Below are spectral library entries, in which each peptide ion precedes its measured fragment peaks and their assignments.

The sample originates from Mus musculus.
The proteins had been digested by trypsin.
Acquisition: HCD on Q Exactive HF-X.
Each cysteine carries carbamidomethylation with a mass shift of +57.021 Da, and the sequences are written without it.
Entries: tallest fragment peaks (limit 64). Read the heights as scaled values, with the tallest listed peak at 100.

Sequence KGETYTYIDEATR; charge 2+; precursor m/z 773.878
• 101.0712 — 26.5,
• 110.0716 — 17.4,
• 120.0812 — 16.5,
• 129.1026 — 98.4,
• 136.0759 — 78.1 imm(Y),
• 147.1130 — 19.3,
• 175.1194 — 58.5 y1,
• 200.1392 — 19.8,
• 214.1557 — 42.4,
• 216.2674 — 22.2,
• 216.2871 — 16.0,
• 242.1495 — 20.3,
• 262.1189 — 26.0,
• 278.1132 — 23.1,
• 278.1536 — 21.8,
• 288.2034 — 19.1,
• 303.9140 — 41.6,
• 315.1669 — 21.9 b3,
• 335.1357 — 22.6,
• 347.2048 — 24.4 y3,
• 349.1900 — 27.3,
• 350.1339 — 15.3,
• 398.2053 — 18.2 b4-18,
• 416.2177 — 17.1 b4,
• 425.1825 — 37.6,
• 461.2534 — 33.3,
• 464.1799 — 22.4,
• 476.2473 — 69.2 y4,
• 496.2192 — 37.9,
• 512.2526 — 19.5,
• 551.2717 — 15.1,
• 558.2811 — 16.0,
• 574.3385 — 24.4,
• 576.7625 — 58.3,
• 579.2792 — 19.8 b5,
• 591.2741 — 27.7 y5,
• 634.3178 — 21.9,
• 634.8025 — 18.6,
• 635.3131 — 16.4,
• 659.3818 — 14.7,
• 680.3232 — 17.1 b6,
• 702.3925 — 82.0,
• 704.3597 — 29.7 y6,
• 716.3322 — 62.4,
• 751.8538 — 69.5,
• 756.3789 — 30.9,
• 764.8616 — 74.5 parent-18^2,
• 765.3644 — 80.8 parent-17^2,
• 797.3779 — 14.5,
• 854.3990 — 53.4,
• 855.4057 — 78.6,
• 867.4247 — 48.3 y7,
• 961.4684 — 15.6,
• 968.4722 — 100.0 y8,
• 975.9656 — 47.0,
• 1071.4934 — 34.7 b9,
• 1081.5211 — 17.0,
• 1082.5271 — 33.1,
• 1131.5405 — 43.1 y9,
• 1132.5292 — 25.3,
• 1232.5790 — 40.8 y10,
• 1268.5946 — 23.6,
• 1361.6229 — 19.9 y11,
• 1418.6514 — 59.5 y12
Assignment confidence: 0.99

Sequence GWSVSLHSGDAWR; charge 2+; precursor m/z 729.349
• 101.0714 — 22.3,
• 110.0718 — 65.6 imm(H),
• 120.0811 — 54.6,
• 129.1026 — 80.8,
• 136.0762 — 54.6,
• 143.1183 — 24.7,
• 147.1129 — 33.0,
• 159.0919 — 29.3 imm(W),
• 169.1339 — 54.6,
• 175.1193 — 54.0 y1,
• 197.1290 — 58.5,
• 199.1806 — 86.5,
• 201.1239 — 22.4,
• 225.0998 — 19.4,
• 227.1761 — 74.0,
• 242.1501 — 32.1,
• 244.1092 — 40.0 b2,
• 249.1599 — 38.7,
• 260.1970 — 19.1,
• 296.1967 — 31.0,
• 303.9313 — 44.4,
• 313.1296 — 33.0 b3-18,
• 331.1412 — 33.9 b3,
• 372.2250 — 22.6,
• 376.1943 — 25.5,
• 392.1824 — 20.4,
• 432.2385 — 32.6 y3,
• 463.2433 — 22.4,
• 514.7505 — 26.0 y9^2,
• 564.2874 — 27.6 y10^2,
• 579.3069 — 75.2,
• 599.2877 — 21.2 y11-17^2,
• 602.2891 — 23.5,
• 604.2955 — 27.3 y5,
• 607.8040 — 48.9 y11^2,
• 608.2961 — 31.2,
• 659.3120 — 31.2,
• 675.3401 — 35.1,
• 691.3198 — 64.2 y6,
• 719.8558 — 30.8,
• 720.3494 — 42.6 parent-18^2,
• 720.8530 — 44.9 parent-18^2 13C,
• 748.3308 — 21.1,
• 771.3454 — 19.0,
• 773.3481 — 31.9,
• 774.4122 — 25.6,
• 828.3735 — 100.0 y7,
• 861.4147 — 25.8,
• 862.4148 — 37.7,
• 941.4596 — 36.8 y8,
• 953.4344 — 22.8,
• 960.4782 — 32.2,
• 961.4887 — 54.3,
• 991.4232 — 41.6,
• 1028.4926 — 88.1 y9,
• 1059.5367 — 22.8,
• 1067.5493 — 19.9,
• 1068.5488 — 21.7,
• 1102.4668 — 19.7,
• 1119.4777 — 42.3,
• 1157.6078 — 63.8,
• 1181.5403 — 28.9,
• 1214.5809 — 23.2 y11,
• 1232.5728 — 60.9
Assignment confidence: 0.99